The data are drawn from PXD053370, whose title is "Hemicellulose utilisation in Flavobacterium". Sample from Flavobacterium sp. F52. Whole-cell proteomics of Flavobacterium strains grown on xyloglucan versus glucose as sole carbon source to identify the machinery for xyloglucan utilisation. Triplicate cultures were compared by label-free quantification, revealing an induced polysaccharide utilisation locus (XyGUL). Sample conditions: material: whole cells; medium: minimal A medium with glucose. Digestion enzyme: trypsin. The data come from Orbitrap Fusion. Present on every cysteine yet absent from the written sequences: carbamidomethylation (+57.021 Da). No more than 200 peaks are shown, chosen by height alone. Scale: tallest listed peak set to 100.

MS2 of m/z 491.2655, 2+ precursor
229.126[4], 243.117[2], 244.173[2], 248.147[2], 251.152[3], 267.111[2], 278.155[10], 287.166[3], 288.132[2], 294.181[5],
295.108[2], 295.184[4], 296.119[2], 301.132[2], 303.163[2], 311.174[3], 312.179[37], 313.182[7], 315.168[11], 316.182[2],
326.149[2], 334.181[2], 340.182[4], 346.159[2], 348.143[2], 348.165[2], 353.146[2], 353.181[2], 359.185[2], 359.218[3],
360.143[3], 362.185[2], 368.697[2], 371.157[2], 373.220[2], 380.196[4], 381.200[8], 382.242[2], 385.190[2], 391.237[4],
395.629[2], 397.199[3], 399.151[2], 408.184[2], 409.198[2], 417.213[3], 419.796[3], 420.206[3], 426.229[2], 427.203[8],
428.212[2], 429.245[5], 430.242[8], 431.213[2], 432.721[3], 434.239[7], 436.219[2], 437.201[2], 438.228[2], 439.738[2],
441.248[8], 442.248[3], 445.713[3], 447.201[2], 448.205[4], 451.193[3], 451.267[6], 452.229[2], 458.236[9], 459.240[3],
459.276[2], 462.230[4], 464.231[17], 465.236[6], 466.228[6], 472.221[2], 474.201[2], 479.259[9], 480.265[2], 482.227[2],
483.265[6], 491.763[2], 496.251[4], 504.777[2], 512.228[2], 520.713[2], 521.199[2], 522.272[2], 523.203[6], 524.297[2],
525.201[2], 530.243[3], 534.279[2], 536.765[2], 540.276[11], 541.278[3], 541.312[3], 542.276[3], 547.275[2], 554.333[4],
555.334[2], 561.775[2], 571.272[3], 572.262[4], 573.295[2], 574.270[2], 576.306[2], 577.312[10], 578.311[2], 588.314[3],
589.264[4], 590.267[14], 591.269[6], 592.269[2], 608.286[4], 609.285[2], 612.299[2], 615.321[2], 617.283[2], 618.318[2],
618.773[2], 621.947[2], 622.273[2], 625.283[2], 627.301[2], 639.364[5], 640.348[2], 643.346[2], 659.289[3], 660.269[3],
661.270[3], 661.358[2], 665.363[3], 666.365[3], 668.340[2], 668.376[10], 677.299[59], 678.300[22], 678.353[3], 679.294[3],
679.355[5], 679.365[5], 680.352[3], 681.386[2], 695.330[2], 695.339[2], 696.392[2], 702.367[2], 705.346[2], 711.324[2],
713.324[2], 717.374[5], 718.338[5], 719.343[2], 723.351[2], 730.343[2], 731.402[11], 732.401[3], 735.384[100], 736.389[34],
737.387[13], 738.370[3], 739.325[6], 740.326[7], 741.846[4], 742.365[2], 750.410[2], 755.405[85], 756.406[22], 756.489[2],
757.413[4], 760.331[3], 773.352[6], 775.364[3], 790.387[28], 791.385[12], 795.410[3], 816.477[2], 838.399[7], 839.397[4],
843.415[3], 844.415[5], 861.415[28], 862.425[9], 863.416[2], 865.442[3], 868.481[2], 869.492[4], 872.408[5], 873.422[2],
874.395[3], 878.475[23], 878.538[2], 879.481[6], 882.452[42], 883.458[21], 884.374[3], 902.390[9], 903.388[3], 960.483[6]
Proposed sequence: VFGTIWMK 99%
PTMs: none; Molecular formula: C48H72N10O10S; Precursor error: +1.1 ppm; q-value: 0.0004; Order not shown by the fragments: M7-K8
Peak annotations:
278.155	y2
464.231	y3
577.312	y4
678.353	y5
735.384	y6
882.452	y7
447.201	y3-NH3
717.374	y6-H2O
359.185	y6-H2O 2+
432.721	y7-H2O 2+
431.213	int(IWM)
458.236	int(GTIW)
459.240	int(GTIW) M+1
465.236	y3 M+1
578.311	y4 M+1
736.389	y6 M+1
737.387	y6 M+2
883.458	y7 M+1
Probable co-eluting peptide: VEIHPMMYVALSYDHR/4 at m/z 490.99, with y2 312.179, y3 427.203, b4 479.259, y4 590.267, y5 677.299, y6 790.387, y7 861.415, y8 960.483